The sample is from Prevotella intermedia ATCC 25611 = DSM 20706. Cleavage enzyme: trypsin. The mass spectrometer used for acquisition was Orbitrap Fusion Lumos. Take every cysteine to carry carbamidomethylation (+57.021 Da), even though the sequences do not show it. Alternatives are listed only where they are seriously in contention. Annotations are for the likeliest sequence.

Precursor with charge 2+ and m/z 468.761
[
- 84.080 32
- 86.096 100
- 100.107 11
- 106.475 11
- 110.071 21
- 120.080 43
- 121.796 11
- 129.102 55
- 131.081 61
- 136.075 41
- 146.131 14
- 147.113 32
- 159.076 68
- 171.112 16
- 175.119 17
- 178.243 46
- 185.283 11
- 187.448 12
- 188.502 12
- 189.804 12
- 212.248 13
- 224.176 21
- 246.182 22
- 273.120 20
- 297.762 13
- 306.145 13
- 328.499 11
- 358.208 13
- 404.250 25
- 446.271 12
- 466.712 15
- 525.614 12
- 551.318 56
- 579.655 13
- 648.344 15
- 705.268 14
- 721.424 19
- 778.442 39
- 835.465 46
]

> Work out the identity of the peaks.
147.113 y1 +K
246.182 y2 +V
404.250 y4 +GT
551.318 y5 +F
721.424 y7 +GI
778.442 y8 +G
835.465 y9 +G
159.076 b2 +TG
273.120 b4 +GG
129.102 y1-H2O
131.081 a2
171.112 int(GI)
306.145 int(FGT)
84.080 imm. K-NH3
86.096 imm. L/I
120.080 imm. F

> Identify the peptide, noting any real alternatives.
TGGGIFGTVK [very strong]

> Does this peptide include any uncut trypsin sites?
No site was missed.